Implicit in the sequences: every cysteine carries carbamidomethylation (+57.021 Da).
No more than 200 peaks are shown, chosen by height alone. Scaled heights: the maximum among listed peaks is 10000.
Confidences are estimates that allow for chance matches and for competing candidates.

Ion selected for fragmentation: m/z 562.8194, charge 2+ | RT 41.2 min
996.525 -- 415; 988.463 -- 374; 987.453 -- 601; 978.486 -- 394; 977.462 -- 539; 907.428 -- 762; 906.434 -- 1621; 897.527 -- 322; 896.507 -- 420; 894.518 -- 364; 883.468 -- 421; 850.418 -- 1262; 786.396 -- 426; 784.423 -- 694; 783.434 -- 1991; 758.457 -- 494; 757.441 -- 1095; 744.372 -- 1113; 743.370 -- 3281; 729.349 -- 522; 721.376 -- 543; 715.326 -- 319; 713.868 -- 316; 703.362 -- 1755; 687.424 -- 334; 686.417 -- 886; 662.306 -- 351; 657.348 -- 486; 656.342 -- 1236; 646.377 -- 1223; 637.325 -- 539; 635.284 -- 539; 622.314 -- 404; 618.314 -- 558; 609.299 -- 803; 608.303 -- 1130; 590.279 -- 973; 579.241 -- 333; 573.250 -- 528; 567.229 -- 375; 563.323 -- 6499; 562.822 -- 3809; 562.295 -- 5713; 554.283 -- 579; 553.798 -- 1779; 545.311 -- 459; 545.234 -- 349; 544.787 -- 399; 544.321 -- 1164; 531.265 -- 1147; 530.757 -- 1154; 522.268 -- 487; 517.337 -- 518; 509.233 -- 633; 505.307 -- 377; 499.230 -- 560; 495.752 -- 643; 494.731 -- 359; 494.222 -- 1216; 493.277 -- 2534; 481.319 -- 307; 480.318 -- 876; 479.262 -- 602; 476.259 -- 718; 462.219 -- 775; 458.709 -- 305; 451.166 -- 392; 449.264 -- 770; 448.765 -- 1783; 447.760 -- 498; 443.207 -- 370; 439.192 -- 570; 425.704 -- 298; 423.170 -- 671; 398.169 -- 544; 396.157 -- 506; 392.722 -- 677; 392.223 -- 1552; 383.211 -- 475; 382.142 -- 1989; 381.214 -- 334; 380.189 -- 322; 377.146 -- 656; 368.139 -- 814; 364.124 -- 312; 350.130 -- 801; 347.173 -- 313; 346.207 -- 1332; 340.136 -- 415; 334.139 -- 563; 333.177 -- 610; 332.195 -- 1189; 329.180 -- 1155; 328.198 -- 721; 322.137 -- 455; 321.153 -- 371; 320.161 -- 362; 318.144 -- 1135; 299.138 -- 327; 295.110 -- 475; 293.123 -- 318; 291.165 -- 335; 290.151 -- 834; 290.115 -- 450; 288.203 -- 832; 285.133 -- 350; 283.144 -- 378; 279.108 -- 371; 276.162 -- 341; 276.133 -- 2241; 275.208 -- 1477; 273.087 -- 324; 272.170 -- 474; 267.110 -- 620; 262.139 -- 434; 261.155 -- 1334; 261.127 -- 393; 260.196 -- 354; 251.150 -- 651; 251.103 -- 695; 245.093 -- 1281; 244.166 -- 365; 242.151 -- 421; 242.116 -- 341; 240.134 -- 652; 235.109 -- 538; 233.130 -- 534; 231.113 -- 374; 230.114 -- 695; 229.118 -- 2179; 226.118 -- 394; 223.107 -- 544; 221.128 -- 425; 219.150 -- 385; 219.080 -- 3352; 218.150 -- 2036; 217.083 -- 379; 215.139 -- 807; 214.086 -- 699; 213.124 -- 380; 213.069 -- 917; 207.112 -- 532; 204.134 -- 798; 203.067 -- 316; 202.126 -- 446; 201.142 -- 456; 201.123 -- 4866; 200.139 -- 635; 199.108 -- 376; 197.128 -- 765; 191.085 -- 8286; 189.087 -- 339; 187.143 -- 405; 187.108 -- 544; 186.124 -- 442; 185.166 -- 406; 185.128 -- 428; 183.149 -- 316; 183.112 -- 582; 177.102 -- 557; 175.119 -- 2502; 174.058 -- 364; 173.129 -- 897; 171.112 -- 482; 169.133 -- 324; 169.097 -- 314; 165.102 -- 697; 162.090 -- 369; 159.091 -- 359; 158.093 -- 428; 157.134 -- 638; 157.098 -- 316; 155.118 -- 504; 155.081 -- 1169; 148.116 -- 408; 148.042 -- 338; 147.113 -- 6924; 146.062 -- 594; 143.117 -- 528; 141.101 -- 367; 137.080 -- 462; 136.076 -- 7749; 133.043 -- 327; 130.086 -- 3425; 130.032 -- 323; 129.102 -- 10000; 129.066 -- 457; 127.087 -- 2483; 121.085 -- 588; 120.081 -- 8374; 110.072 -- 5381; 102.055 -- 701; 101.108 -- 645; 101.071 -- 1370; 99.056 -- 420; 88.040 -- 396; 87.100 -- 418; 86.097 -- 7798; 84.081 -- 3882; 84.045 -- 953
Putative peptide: DIIHELEKK - 0.99
Chemical formula: C50H85N13O16; Monoisotopic mass: 1123.6237 Da; Error: +0.5 ppm; Explained intensity: 32%; Bonds covered: 8 of 8; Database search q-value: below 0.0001; Stretches of unproven order: none
Annotated peaks: 147.113 y1, 275.208 y2, 517.337 y4, 646.377 y5, 783.434 y6, 392.223 y6^2+, 896.507 y7, 448.765 y7^2+, 505.307 y8^2+, 229.118 b2, 479.262 b4, 240.134 b4^2+, 608.303 b5, 721.376 b6, 850.418 b7, 129.102 y1-18, 130.086 y1-17, 383.211 y6-18^2+, 88.040 a1, 201.123 a2, 562.822 parent^2+, 509.233 internal HELE, 84.045 imm E-18, 84.081 imm K-17, 86.097 imm L/I, 101.108 imm K, 102.055 imm E, 110.072 imm H, 87.100 imm L/I M+1, 148.116 y1 M+1, 202.126 a2 M+1, 392.722 y6^2+ M+1, 449.264 y7^2+ M+1
Probable second peptide in the scan: M[+15.9949]AYSYFQAK/2 at m/z 562.76, with 218.150 y2, 219.080 b2, 346.207 y3, 382.142 b3, 493.277 y4, 656.342 y5, 743.370 y6, 906.434 y7

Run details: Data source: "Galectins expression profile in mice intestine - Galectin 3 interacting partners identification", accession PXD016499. The biological material was derived from Mus musculus. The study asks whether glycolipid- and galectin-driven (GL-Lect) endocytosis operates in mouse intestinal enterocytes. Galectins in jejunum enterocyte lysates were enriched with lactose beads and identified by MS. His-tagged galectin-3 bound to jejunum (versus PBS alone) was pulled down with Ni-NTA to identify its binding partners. Sample details: strain: C57BL/6; material: jejunum enterocytes. For digestion, trypsin was used. The data were collected using HCD fragmentation.